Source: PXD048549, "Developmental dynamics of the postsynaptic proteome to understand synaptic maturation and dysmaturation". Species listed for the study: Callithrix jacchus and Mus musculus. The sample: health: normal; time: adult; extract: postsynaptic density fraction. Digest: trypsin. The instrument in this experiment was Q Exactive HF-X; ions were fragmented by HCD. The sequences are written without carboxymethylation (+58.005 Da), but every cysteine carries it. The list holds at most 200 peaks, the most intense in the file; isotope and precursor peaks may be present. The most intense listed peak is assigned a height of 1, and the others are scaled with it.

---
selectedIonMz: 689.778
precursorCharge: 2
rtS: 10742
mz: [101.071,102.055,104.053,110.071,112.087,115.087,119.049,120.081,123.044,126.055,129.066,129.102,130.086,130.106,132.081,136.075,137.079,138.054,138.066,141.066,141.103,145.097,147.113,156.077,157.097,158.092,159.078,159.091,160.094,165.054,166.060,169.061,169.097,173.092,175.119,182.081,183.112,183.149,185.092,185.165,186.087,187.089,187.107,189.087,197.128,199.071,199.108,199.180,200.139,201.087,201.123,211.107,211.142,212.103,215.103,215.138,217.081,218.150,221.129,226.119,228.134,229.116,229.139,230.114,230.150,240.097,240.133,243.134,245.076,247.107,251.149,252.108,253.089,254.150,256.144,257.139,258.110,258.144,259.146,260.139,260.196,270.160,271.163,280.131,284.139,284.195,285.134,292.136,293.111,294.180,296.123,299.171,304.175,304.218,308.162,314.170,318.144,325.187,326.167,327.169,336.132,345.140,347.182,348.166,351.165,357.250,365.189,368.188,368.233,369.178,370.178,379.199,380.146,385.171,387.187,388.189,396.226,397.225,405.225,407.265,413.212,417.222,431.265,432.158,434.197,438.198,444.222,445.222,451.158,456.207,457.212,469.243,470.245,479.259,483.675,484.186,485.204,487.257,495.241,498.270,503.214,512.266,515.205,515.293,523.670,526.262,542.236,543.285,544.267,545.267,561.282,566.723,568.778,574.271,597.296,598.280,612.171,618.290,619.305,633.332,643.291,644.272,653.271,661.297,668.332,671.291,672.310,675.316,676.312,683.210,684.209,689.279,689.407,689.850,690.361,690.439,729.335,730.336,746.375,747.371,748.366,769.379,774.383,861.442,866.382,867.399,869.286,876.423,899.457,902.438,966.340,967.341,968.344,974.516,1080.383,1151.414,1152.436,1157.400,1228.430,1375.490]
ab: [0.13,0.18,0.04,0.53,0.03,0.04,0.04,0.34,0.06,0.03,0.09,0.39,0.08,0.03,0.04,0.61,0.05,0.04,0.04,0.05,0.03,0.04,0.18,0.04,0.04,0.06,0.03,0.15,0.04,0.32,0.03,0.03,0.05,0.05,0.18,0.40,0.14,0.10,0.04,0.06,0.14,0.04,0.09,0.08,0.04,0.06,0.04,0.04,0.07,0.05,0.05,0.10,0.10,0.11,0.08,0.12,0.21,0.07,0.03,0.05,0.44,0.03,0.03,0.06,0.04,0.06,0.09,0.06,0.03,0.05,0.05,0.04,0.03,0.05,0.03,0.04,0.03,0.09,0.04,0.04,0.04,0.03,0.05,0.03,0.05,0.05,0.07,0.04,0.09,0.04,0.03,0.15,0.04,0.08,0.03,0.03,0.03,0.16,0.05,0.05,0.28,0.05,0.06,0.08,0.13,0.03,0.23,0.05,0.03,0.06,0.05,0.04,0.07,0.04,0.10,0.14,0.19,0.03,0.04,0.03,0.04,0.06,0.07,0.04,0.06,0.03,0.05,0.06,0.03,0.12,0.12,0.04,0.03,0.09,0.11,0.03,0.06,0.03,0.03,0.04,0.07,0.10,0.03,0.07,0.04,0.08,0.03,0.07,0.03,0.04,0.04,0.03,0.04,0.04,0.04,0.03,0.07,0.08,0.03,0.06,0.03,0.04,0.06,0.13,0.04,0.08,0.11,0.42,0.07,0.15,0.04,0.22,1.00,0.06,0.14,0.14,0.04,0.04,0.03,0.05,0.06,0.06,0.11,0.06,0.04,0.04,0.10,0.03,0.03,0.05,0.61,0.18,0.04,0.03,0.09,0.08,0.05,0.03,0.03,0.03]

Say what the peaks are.
Imm-R-NH3 at 112.087 | y1-NH3+ at 158.092 | Imm-W at 159.091 | Imm-W 13C at 160.094 | y1+ at 175.119 | a2+ at 200.139 | b2-NH3+ at 211.107 | b2+ at 228.134 | b2+ 13C at 229.139 | b3+ at 299.171 | y2+ at 336.132 | b4+ at 413.212 | y3+ at 451.158 | y7++ at 483.675 | y4+ at 612.171 | y5+ at 683.210 | y5+ 13C at 684.209 | y6+ at 869.286 | y7+ at 966.340 | y7+ 13C at 967.341 | y7+ 13C2 at 968.344 | y8+ at 1080.383 | y9+ at 1151.414

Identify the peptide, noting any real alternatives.
LNANPWACDCR (almost certain)

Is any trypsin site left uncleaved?
No, none.